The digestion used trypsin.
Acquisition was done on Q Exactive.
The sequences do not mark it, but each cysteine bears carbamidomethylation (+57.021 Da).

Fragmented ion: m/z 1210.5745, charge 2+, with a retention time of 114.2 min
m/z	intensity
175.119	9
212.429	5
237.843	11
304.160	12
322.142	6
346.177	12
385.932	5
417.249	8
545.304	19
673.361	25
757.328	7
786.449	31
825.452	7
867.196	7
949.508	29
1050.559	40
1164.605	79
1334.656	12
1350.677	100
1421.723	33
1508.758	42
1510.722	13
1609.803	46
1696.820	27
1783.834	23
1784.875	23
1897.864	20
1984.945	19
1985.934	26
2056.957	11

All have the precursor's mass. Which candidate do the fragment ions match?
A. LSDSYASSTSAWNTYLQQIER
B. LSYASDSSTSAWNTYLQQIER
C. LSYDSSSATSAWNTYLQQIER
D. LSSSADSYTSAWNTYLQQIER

LSYASDSSTSAWNTYLQQIER, option B. Matched b and y ions stand at 15 for A, 17 for B, 14 for C and 13 for D.

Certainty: confident
Peak identities: {"175.119": "y(1)", "304.160": "y(2)", "322.142": "internal-SYA", "346.177": "b(3)-18", "417.249": "y(3)", "545.304": "y(4)", "673.361": "y(5)", "786.449": "y(6)", "949.508": "y(7)", "1050.559": "y(8)", "1164.605": "y(9)", "1350.677": "y(10)", "1421.723": "y(11)", "1508.758": "y(12)", "1609.803": "y(13)", "1696.820": "y(14)", "1783.834": "y(15)", "1985.934": "y(17)", "2056.957": "y(18)"}